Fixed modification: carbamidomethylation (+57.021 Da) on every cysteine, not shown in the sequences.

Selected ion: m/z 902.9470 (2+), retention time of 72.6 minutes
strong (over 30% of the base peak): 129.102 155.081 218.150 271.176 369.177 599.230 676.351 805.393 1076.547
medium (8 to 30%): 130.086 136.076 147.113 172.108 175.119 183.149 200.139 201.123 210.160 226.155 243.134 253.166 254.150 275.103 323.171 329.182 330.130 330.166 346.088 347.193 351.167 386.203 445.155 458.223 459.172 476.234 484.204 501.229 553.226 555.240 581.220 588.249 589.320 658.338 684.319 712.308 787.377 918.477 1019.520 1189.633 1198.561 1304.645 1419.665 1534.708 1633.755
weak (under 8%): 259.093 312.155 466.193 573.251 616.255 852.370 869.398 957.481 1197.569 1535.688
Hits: {"[Carbamyl]-KVDDDLGTIESLEEAK": "99%"}
Mods: carbamylation on the N-terminus; Elemental formula: C75H125N19O32; Error: +3.1 ppm; Bond coverage: 15 of 15; Observed mass: 1803.879 Da; Order not shown by the fragments: none
Assignments: 129.10 [y1-H2O]; 1076.55 [y10]; 805.39 [y7]; 218.15 [y2]; 676.35 [y6]; 271.18 [b2]; 369.18 [b3-NH3]; 599.23 [b5-NH3]; 476.23 [y4]; 147.11 [y1]; 484.20 [b4-NH3]; 1534.71 [y14]; 918.48 [y8]; 329.18 [y3-H2O]; 1189.63 [y11]; 347.19 [y3]; 130.09 [y1-NH3]; 589.32 [y5]; 458.22 [y4-H2O]; 712.31 [b6-NH3]; 254.15 [b2-NH3]; 386.20 [b3]; 346.09 [int DDD]; 200.14 [y2-H2O]; 501.23 [b4]; 201.12 [y2-NH3]; 445.16 [int VDDD]; 172.11 [b1]; 1019.52 [y9]; 1304.65 [y12]; 330.17 [y3-NH3]; 787.38 [y7-H2O]; 253.17 [b2-H2O]; 459.17 [int DDDL]; 243.13 [int IE]; 330.13 [int VDD]; 658.34 [y6-H2O]; 1198.56 [b11-H2O]; 259.09 [int EE]; 869.40 [b8-H2O]; 616.26 [b5]

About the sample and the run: Organism of origin: Homo sapiens. Sample details: clinical group: histologically normal; time: fetal; material: placenta; extract: basic reversed-phase peptide fractionation; method: basic reversed-phase fractionation, LTQ Orbitrap Elite; fraction: 02. The enzyme used for digestion was trypsin. Frag. method: HCD.